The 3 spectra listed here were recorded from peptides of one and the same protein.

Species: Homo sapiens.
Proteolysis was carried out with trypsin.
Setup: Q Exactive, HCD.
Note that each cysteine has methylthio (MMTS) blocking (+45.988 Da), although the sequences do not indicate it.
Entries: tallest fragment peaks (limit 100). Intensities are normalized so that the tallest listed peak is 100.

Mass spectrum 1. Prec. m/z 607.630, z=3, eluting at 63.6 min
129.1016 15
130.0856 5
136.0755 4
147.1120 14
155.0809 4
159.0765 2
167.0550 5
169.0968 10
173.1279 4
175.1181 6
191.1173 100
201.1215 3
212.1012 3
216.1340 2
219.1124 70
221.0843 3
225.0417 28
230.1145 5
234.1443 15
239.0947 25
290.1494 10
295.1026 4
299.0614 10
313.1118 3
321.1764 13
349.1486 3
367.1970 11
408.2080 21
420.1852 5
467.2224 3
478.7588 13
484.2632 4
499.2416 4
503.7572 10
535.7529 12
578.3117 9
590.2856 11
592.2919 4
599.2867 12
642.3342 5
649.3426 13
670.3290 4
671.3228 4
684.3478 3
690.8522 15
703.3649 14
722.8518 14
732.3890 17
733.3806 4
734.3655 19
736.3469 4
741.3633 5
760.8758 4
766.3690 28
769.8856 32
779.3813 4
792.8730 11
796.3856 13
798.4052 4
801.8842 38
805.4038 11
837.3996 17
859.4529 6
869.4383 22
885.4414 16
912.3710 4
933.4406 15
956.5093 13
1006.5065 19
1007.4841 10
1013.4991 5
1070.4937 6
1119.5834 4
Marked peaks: 147.1120 y1, 234.1443 y2, 321.1764 y3, 408.2080 y4, 578.3117 y6, 649.3426 y7, 796.3856 y8, 933.4406 y9, 467.2224 y9^2+, 1070.4937 y10, 535.7529 y10^2+, 592.2919 y11^2+, 722.8518 y14^2+, 766.3690 y15^2+, 801.8842 y16^2+, 837.3996 y17^2+, 219.1124 b2, 290.1494 b3, 129.1016 y1-18, 130.0856 y1-17, 216.1340 y2-18, 732.3890 y8-64, 869.4383 y9-64, 1006.5065 y10-64, 503.7572 y10-64^2+, 1119.5834 y11-64, 690.8522 y14-64^2+, 734.3655 y15-64^2+, 769.8856 y16-64^2+, 792.8730 y16-18^2+, 805.4038 y17-64^2+, 1007.4841 b10-18, 191.1173 a2, 159.0765 internal AS, 212.1012 internal AAS-18, 230.1145 internal AAS, 349.1486 internal SGGF
Assignment: FAASGGFLHHM(ox)AGLSSSK, firm, 99%
Apparently also in the isolation window: VTQSNFAVGYK [z=2] - 201.1215 b2, 367.1970 y3, 798.4052 y7, 885.4414 y8, 1013.4991 y9

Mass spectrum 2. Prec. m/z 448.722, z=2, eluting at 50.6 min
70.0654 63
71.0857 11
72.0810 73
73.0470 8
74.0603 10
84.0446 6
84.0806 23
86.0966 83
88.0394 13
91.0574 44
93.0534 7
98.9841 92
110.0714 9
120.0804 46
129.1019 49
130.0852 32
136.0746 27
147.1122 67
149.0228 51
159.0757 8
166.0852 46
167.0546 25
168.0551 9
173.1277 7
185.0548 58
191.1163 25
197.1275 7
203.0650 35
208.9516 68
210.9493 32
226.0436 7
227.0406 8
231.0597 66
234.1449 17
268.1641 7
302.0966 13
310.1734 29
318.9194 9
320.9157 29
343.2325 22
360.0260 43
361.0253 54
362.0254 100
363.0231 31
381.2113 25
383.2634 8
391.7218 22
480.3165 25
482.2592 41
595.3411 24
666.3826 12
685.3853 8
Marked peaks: 147.1122 y1, 310.1734 y2, 381.2113 y3, 482.2592 y4, 595.3411 y5, 666.3826 y6, 231.0597 b2, 302.0966 b3, 129.1019 y1-18, 130.0852 y1-17, 88.0394 a1, 203.0650 a2, 74.0603 immonium T, 84.0806 immonium K-17, 86.0966 immonium L/I, 136.0746 immonium Y
Assignment: DDAITAYK, firm, 99%

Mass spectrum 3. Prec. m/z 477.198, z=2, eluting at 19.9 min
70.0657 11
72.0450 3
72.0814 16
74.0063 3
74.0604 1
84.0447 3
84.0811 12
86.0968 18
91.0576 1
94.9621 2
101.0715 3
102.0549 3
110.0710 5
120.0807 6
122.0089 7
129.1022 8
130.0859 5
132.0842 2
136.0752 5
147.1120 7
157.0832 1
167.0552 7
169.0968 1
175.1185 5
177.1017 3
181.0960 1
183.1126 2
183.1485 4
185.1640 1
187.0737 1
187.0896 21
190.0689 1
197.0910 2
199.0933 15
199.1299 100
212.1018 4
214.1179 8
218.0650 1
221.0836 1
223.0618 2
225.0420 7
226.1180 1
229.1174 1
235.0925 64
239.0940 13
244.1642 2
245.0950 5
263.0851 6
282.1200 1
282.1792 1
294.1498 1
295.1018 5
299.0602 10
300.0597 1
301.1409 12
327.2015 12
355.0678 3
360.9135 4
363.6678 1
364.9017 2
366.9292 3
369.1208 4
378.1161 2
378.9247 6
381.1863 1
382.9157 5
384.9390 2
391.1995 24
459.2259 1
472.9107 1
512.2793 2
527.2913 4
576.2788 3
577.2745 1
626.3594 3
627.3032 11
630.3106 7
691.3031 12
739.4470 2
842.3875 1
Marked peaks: 147.1120 y1, 294.1498 y2, 391.1995 y3, 576.2788 y5, 691.3031 y6, 263.0851 b2, 378.1161 b3, 129.1022 y1-18, 130.0859 y1-17, 327.2015 y3-64, 512.2793 y5-64, 627.3032 y6-64, 122.0089 a1, 235.0925 a2, 70.0657 immonium P, 84.0447 immonium Q-17, 84.0811 immonium K-17, 86.0968 immonium L/I, 101.0715 immonium Q
Assignment: CLDGQPM(ox)K, firm, 99%

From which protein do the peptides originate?
Polymerase delta-interacting protein 3 (POLDIP3, Q9BY77).

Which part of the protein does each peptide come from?
FAASGGFLHHMAGLSSSK (201-218), DDAITAYK (325-332), CLDGQPMK (338-345).

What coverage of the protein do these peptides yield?
They cover 34 of 421 residues (8%).